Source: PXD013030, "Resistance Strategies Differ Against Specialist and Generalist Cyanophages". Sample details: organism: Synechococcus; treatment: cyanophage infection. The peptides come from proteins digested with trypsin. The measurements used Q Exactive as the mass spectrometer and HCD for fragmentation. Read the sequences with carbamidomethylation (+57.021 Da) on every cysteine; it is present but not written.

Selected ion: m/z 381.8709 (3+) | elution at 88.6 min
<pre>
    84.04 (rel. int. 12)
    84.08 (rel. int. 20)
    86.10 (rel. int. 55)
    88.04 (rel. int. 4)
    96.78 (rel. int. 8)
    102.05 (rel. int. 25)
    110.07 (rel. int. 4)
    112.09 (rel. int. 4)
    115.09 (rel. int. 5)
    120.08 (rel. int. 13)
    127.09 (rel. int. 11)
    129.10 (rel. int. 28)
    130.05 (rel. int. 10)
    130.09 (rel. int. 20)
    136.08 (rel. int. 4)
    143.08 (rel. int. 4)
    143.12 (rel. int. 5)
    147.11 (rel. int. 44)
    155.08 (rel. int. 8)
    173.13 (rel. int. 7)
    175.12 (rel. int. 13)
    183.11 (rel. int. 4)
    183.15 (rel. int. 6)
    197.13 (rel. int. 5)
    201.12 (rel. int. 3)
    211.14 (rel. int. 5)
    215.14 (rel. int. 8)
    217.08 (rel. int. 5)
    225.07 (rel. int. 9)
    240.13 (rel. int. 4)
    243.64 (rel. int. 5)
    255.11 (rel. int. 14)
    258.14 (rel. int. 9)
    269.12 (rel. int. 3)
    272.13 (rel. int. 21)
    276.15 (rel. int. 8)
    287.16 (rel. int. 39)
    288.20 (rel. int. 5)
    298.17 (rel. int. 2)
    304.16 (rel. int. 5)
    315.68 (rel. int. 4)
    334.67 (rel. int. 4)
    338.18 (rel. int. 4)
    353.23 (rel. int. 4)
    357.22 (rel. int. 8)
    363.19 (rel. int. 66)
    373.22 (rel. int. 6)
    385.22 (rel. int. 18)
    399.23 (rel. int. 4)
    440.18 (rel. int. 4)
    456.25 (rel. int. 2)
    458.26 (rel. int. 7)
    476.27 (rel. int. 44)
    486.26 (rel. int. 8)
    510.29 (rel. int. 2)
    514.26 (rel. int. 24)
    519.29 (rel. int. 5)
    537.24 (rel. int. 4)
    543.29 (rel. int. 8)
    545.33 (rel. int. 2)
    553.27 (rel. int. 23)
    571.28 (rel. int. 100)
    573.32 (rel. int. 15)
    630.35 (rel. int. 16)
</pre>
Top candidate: DRLEGPLSEK - almost certain
Formula: C48H82N14O18
Theoretical neutral mass: 1142.5932 Da
Precursor error: -2.0 ppm
Explained intensity: 83%
Backbone bonds with an ion: 8 of 9
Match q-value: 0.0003
Peak labels: 571.28 -> b5; 363.19 -> y3; 86.10 -> imm(L/I); 476.27 -> y4; 147.11 -> y1; 287.16 -> y5^2+; 129.10 -> y1-H2O; 102.05 -> imm(E); 514.26 -> b4; 553.27 -> b5-H2O; 272.13 -> b2; 130.09 -> y1-NH3; 84.08 -> imm(K-NH3); 385.22 -> b3; 630.35 -> y6; 573.32 -> y5; 255.11 -> b2-NH3; 84.04 -> imm(E-H2O); 127.09 -> internal GP-CO; 258.14 -> y2-H2O; 155.08 -> internal GP; 357.22 -> a3; 276.15 -> y2; 486.26 -> a4; 543.29 -> a5; 173.13 -> internal LS-CO; 458.26 -> y4-H2O; 183.15 -> internal PL-CO; 217.08 -> internal SE; 211.14 -> internal PL; 183.11 -> internal LS-H2O; 112.09 -> imm(R-NH3); 88.04 -> a1; 315.68 -> y6^2+; 399.23 -> internal RLE; 334.67 -> b6^2+; 201.12 -> internal LS; 456.25 -> internal RLEG; 298.17 -> internal PLS